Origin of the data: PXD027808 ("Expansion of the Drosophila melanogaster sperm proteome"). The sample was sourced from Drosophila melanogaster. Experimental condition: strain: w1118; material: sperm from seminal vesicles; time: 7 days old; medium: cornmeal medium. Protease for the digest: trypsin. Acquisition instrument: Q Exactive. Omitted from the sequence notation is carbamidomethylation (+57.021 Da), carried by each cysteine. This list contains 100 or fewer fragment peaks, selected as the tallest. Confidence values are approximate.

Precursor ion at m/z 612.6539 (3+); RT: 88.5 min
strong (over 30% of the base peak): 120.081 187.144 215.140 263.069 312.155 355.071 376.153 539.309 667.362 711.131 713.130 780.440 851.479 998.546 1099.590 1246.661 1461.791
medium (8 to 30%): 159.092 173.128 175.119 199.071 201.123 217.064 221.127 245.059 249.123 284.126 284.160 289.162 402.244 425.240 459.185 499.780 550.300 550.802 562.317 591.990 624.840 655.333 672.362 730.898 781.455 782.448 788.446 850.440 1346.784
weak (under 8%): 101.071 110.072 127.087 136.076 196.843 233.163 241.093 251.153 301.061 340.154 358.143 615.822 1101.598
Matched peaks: y1 +R 175.119 | y2 +N 289.162 | y3 +L 402.244 | y4 +H 539.309 | y5 +Q 667.362 | y6 +L 780.440 | y7 +A 851.479 | y8 +F 998.546 | y8^2 499.780 | y9 +T 1099.590 | y9^2 550.300 | y10 +F 1246.661 | y12^2 +TL 730.898 | b2 +M(ox)D 263.069 | b3 +I 376.153 | b2-CH4SO 199.071 | b2-H2O 245.059 | b3-CH4SO 312.155 | b3-H2O 358.143 | b4-H2O 459.185 | int(IT-CO) 187.144 | int(IT) 215.140 | int(FT-CO) 221.127 | int(FT) 249.123 | imm(Q) 101.071 | imm(H) 110.072 | imm(F) 120.081
Assignment: M(ox)DITLFTFALQHLNR (prob. 99%)
Modifications: oxidation on M1; Elemental formula: C83H130N22O23S; Calculated monoisotopic mass: 1834.9400 Da; Error: -0.1 ppm; Source protein: Dynein heavy chain at 62B (Dhc62B, Q7KVA7); Species: Drosophila melanogaster; Order taken from the database: M1-D2, T4-L5